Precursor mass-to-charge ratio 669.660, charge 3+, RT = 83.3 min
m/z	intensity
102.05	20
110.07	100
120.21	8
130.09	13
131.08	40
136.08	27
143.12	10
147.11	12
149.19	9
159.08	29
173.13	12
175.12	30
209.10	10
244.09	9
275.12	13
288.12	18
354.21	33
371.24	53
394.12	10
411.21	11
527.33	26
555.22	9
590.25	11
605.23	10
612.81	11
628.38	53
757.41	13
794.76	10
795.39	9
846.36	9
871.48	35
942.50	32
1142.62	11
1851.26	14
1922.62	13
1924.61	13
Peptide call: SAEYDDALTVANETGVPVR
Match probability: 0.99
Modifications: none; Chemical formula: C85H135N23O33; Monoisotopic mass: 2005.9593 Da; Explained intensity: 57%; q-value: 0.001; Observed mass: 2005.958 Da; Residues the ladder does not order: S1-A2, Y4-L8, T9-V10, G15-V16, P17-V18
Fragment ions: {"371.24": "y3", "628.38": "y6", "131.08": "a2", "871.48": "y8", "354.21": "y3-NH3", "942.50": "y9", "175.12": "y1", "159.08": "b2", "136.08": "imm Y", "527.33": "y5", "102.05": "imm E", "288.12": "b3", "757.41": "y7", "1142.62": "y11", "244.09": "int. NE"}

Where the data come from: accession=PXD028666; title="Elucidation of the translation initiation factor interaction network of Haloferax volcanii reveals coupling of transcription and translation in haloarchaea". The sample is from Haloferax volcanii. The sample: material: cytoplasmic extract, nickel affinity eluate; extract: His6-tag co-affinity isolation, tryptic digest. The digesting enzyme was trypsin. Precursors were fragmented using HCD; instrument: LTQ Orbitrap Velos.